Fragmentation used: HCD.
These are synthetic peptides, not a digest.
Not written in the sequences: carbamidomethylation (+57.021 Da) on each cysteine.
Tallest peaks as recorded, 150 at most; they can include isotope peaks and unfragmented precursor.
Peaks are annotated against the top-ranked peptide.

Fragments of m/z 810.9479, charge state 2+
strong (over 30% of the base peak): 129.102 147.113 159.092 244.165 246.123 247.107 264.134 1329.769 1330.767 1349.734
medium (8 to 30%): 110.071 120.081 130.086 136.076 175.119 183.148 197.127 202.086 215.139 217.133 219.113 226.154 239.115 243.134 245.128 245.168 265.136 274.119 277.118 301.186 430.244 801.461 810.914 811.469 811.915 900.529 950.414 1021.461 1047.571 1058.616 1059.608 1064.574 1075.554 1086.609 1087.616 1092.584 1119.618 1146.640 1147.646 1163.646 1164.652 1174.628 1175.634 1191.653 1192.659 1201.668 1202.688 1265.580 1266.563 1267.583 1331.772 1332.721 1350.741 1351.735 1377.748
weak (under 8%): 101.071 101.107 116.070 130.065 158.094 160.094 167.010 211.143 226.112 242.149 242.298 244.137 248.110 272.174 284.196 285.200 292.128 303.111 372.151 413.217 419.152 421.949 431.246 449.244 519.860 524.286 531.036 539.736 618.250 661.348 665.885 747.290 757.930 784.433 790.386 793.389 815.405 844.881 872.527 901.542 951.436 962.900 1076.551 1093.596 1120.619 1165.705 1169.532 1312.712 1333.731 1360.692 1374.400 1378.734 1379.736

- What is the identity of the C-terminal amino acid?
  K, that is, lysine.

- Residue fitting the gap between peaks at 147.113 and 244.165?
  Spacing 97.052 -> proline (P), residue mass 97.053.

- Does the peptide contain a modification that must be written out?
  No reportable modification.

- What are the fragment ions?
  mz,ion
147.113,y1
244.165,y2
430.244,y3
1119.618,y9
1329.769,y11
292.128,b2
1092.584,b9
1191.653,b10
129.102,y1-H2O
130.086,y1-NH3
226.154,y2-H2O
413.217,y3-NH3
274.119,b2-H2O
372.151,b3-NH3
815.405,b7-NH3
1075.554,b9-NH3
1174.628,b10-NH3
1360.692,b11-NH3
101.071,a1
264.134,a2
101.107,imm K
120.081,imm F
136.076,imm Y
159.092,imm W
160.094,imm W M+1
245.168,y2 M+1
265.136,a2 M+1
431.246,y3 M+1
1076.551,b9-NH3 M+1
1093.596,b9 M+1
1120.619,y9 M+1
1175.634,b10-NH3 M+1
1192.659,b10 M+1
1330.767,y11 M+1
1331.772,y11 M+2

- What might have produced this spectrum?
  QYPLSSRFLVWPK
How sure: 99%
Other candidates: none found

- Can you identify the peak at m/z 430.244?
  mz=430.244; ion=y3; description=the last 3 residues (WPK), charge 1+

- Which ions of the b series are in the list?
  b2, b9 and b10.

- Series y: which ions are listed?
  y1, y2, y3, y9 and y11.

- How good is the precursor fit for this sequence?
  Computed m/z 810.9485, giving -0.7 ppm error.